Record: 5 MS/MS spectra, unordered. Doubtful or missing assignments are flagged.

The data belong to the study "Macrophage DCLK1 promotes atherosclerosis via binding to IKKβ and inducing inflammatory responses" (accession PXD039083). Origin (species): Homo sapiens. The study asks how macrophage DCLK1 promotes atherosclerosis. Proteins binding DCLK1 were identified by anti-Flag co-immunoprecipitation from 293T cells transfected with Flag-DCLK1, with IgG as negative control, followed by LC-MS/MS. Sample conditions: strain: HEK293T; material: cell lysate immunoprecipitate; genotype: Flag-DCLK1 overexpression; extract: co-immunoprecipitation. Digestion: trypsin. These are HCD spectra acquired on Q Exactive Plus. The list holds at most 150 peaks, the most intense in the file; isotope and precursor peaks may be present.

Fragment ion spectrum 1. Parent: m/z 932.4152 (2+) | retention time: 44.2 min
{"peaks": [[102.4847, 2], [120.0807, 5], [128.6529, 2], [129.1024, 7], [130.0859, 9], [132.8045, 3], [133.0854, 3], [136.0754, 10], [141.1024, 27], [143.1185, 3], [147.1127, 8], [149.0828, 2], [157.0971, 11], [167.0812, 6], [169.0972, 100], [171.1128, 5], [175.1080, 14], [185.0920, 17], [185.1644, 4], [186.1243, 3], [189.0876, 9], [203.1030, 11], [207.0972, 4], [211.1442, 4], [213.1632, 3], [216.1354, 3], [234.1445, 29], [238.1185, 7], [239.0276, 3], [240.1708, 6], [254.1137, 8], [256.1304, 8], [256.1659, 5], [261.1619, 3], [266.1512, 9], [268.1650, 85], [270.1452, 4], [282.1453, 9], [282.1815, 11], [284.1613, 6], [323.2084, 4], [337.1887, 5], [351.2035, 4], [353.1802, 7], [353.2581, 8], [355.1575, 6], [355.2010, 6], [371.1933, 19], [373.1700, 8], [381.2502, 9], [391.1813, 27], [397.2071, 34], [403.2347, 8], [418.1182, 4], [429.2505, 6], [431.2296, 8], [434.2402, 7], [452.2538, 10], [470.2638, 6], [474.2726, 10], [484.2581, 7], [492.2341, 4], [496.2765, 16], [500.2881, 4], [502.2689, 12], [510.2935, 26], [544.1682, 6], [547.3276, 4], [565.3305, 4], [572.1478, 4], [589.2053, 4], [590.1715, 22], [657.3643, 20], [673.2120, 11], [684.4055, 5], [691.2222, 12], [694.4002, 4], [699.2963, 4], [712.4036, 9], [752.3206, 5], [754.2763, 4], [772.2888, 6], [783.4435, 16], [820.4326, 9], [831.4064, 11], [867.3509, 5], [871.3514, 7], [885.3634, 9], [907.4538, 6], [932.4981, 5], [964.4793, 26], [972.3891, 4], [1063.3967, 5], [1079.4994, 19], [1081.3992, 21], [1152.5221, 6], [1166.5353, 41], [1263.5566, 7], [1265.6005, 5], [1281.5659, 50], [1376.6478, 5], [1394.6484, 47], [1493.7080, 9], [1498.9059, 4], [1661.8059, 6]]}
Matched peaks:
ion	m/z
y2 +ST	207.0972
y4 +PS	391.1813
y5 +T	492.2341
y10	1081.3992
b2 +AP	169.0972
b3 +S	256.1304
b4 +V	355.2010
b5 +F	502.2689
b7 +PL	712.4036
b8 +A	783.4435
y2-H2O	189.0876
y4-H2O	373.1700
y10-H2O	1063.3967
b3-H2O	238.1185
b4-H2O	337.1887
b5-H2O	484.2581
b7-H2O	694.4002
a2	141.1024
a5	474.2726
int PSV-H2O	266.1512
int PLA	282.1815
int PSV	284.1613
int FPLA	429.2505
int PSVF	431.2296
int PC(+57.02)C(+57.02)GD	590.1715
int PC(+57.02)C(+57.02)GDT	691.2222
int PLAPC(+57.02)C(+57.02)	699.2963
Imm-F	120.0807
Rank 1: APSVFPLAPC(+57.02)C(+57.02)GDTPSST
How sure: 0.99
Formula: C79H122N20O28S2 | Error: -1.1 ppm | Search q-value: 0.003 | Residues whose order the peaks leave open: A1-P2, P6-L7, P9-D13, P15-S16, S17-T18

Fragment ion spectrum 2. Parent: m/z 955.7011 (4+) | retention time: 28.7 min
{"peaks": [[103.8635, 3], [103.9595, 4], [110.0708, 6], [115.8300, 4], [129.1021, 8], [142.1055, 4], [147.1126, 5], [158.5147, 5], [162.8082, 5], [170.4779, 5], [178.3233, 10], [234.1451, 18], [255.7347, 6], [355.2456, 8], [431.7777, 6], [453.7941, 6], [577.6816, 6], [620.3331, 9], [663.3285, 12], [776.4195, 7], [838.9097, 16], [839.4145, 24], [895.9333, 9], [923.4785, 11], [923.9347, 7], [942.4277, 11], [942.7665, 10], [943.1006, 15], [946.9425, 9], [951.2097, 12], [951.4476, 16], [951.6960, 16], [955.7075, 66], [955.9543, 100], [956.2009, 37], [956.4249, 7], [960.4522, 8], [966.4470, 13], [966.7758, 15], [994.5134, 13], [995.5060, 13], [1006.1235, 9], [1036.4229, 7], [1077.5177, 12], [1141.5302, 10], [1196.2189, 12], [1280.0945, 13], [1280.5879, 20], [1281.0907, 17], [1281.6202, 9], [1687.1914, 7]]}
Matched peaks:
ion	m/z
y1 +K	147.1126
y2 +S	234.1451
y6	663.3285
y7 +L	776.4195
y8 +F	923.4785
y9 +A	994.5134
b3 +VVR	355.2456
b15++	838.9097
b16++ +N	895.9333
b17++ +Q(+0.98)	960.4522
b19++ +SF	1077.5177
b20++ +Q	1141.5302
b25+++	966.4470
b31+++	1196.2189
y1-H2O	129.1021
y16-NH3++	942.4277
parent-H2O++++	951.2097
parent-NH3++++	951.4476
Imm-H	110.0708
b15++ 13C	839.4145
parent-NH3++++ 13C	951.6960
b25+++ 13C	966.7758
Rank 1: VVRPDSELGERPPEDNQ(+0.98)SFQYDHEAFLGKEDSK
How sure: 0.70
Alternative assignments: VVRPDSELGERPPEDNQSFQYDHEAFLGKEDSK picked at isotope +1, probability 0.10; other, probability 0.20

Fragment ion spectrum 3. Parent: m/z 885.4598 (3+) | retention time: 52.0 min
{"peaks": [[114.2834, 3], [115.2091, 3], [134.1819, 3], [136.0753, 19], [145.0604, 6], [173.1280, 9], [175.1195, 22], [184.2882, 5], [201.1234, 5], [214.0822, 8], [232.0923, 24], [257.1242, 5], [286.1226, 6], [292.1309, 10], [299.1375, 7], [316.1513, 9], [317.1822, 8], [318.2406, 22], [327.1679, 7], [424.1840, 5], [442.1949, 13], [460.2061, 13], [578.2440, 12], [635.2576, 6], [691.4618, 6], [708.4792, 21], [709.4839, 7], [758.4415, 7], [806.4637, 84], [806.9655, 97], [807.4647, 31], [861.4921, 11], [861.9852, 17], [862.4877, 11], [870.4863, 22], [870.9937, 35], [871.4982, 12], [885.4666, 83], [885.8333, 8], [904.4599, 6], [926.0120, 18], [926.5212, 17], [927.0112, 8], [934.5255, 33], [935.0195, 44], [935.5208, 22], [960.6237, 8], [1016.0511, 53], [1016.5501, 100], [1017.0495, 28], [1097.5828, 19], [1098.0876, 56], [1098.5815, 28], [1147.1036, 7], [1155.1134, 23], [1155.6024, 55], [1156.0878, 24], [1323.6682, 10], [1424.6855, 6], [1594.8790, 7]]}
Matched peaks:
ion	m/z
y1 +R	175.1195
y6	708.4792
y13++	806.4637
y14++ +Q	870.4863
y15++ +Q	934.5255
y16++ +Y	1016.0511
y17++ +Y	1097.5828
y18++ +D	1155.1134
b2 +SG	145.0604
b3 +S	232.0923
b5 +LD	460.2061
y6-NH3	691.4618
y8-NH3	960.6237
y13-NH3	1594.8790
y14-NH3++	861.9852
y15-NH3++	926.0120
b3-H2O	214.0822
b4-H2O	327.1679
b5-H2O	442.1949
int SL-CO	173.1280
int SL	201.1234
int QQ	257.1242
int PGM	286.1226
int YQ	292.1309
int SLD	316.1513
Imm-Y	136.0753
y6 13C	709.4839
y13++ 13C	806.9655
y13++ 13C2	807.4647
y14-NH3++ 13C	862.4877
y14++ 13C	870.9937
y14++ 13C2	871.4982
y15-NH3++ 13C	926.5212
y15++ 13C	935.0195
y15++ 13C2	935.5208
y16++ 13C	1016.5501
y16++ 13C2	1017.0495
y17++ 13C	1098.0876
y17++ 13C2	1098.5815
Rank 1: SGSLDYYQQPGMYWIRPPLLIR picked at isotope +1
How sure: 0.90
Formula: C124H185N31O32S | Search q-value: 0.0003 | Residues whose order the peaks leave open: S1-G2, P10-R16, P17-I21

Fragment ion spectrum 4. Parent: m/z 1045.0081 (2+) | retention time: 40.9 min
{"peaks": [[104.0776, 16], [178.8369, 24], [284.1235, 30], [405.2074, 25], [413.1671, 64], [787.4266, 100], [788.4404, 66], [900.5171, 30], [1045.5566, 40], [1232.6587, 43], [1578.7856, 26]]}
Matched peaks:
ion	m/z
y3 +TER	405.2074
y7	787.4266
y8 +I	900.5171
y11 +GFQ	1232.6587
b3 +PGE	284.1235
b4 +E	413.1671
Rank 1: PGEEVSEEGFQIPATITER
How sure: 0.90
Formula: C90H141N23O34 | Error: +0.2 ppm | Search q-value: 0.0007 | Taxon: Homo sapiens | Residues whose order the peaks leave open: P1-E3, V5-E8, G9-Q11, P13-I16, T17-R19

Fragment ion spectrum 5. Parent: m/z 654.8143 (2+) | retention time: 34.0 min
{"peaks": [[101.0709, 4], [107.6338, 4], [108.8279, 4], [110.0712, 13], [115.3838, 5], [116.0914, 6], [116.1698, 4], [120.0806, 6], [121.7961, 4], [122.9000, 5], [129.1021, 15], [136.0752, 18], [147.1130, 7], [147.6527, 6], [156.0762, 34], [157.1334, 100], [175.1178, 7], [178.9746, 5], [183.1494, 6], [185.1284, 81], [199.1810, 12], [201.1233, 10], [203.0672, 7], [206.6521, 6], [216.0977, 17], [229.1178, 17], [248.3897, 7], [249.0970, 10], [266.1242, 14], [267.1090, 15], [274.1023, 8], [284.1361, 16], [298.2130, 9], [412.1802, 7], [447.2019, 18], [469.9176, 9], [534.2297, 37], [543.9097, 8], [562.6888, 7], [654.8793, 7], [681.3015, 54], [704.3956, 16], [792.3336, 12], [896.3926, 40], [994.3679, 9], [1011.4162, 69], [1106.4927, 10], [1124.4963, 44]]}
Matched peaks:
ion	m/z
y1 +H	156.0762
y2 +Q	284.1361
y3 +Y	447.2019
y4 +S	534.2297
y5 +F	681.3015
y7 +SQ	896.3926
y8 +D	1011.4162
y9 +L	1124.4963
b2 +AL	185.1284
b3 +L	298.2130
y2-H2O	266.1242
y2-NH3	267.1090
y6-NH3	792.3336
y9-H2O	1106.4927
a2	157.1334
int LD-CO	201.1233
int DS	203.0672
int SQ	216.0977
int LD	229.1178
Imm-Q	101.0709
Imm-H	110.0712
Imm-F	120.0806
Imm-Y	136.0752
Rank 1: ALLDSQFSYQH
How sure: 0.99
Formula: C59H85N15O19 | Error: -0.4 ppm | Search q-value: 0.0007 | Taxon: Homo sapiens | Residues whose order the peaks leave open: A1-L2, S5-Q6